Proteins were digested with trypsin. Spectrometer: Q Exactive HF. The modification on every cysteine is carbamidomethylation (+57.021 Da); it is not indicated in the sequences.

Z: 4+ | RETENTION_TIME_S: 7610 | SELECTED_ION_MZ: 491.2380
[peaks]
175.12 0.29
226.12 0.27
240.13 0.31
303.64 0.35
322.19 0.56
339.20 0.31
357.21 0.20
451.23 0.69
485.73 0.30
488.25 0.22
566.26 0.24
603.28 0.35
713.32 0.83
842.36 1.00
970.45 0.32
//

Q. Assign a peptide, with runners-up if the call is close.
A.
1. DKLMDFLEKEFDEFR (confidence 99%)

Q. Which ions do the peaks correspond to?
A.
* 175.12 = y1
* 322.19 = y2
* 451.23 = y3
* 226.12 = y3++
* 566.26 = y4
* 713.32 = y5
* 842.36 = y6
* 970.45 = y7
* 485.73 = y7++
* 357.21 = b3
* 488.25 = b4
* 603.28 = b5
* 339.20 = b3-H2O

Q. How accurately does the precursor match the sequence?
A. Calculated m/z 491.2383 implies an error of -0.6 ppm.

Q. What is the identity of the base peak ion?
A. That's y6 at m/z 842.36, in other words the last 6 residues (EFDEFR), charge 1+.

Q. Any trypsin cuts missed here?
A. Cleavage did not occur after K2 and K9; the total is 2.

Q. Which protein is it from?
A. CRISPR-associated endonuclease Cas9 (cas9, Q8DTE3), residues 561 to 575.